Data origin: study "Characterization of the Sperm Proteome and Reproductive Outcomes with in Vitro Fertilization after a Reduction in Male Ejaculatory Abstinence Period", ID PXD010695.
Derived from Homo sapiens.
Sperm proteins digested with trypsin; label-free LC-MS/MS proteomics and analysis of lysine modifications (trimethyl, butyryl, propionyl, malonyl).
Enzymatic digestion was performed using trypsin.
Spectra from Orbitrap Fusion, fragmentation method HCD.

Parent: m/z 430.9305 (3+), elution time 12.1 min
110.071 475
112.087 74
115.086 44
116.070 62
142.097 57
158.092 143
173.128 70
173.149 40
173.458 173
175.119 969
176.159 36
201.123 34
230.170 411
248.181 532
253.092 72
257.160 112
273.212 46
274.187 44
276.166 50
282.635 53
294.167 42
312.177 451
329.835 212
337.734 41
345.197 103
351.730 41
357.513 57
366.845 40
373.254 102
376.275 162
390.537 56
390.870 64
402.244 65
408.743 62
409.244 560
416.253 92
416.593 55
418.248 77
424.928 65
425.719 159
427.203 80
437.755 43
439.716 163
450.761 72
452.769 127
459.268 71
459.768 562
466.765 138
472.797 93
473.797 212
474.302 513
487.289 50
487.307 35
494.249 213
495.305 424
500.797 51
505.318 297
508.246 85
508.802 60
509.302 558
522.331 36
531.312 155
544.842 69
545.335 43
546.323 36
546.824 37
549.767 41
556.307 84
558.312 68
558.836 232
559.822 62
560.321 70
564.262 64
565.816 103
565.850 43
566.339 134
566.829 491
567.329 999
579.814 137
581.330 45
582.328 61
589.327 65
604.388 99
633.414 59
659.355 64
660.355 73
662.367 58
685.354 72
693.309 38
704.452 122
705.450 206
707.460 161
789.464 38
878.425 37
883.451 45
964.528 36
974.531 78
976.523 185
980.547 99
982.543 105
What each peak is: [(112.087, "imm R-17"), (158.092, "y1-17"), (175.119, "y1"), (230.170, "tag ion"), (257.160, "y2-17"), (274.187, "y2"), (345.197, "b1"), (351.730, "b2^2"), (373.254, "y3"), (409.244, "b3^2"), (424.928, "precursor-18^3"), (450.761, "b4-18^2"), (459.768, "b4^2"), (473.797, "y6^2"), (474.302, "y4"), (509.302, "b5^2"), (558.836, "b6^2"), (589.327, "y5")]
Sequences that fit:
  [TMT6plex]-DK[TMT6plex]DTVVR, 99%
Formula: C50[13C]8H101N13[15N]2O17
Calculated mass: 1289.7709 Da
Bonds covered: 6 of 6
Protein match: Tubulin-specific chaperone D (TBCD, Q9BTW9)
Taxon: Homo sapiens
Measured neutral mass: 1289.770 Da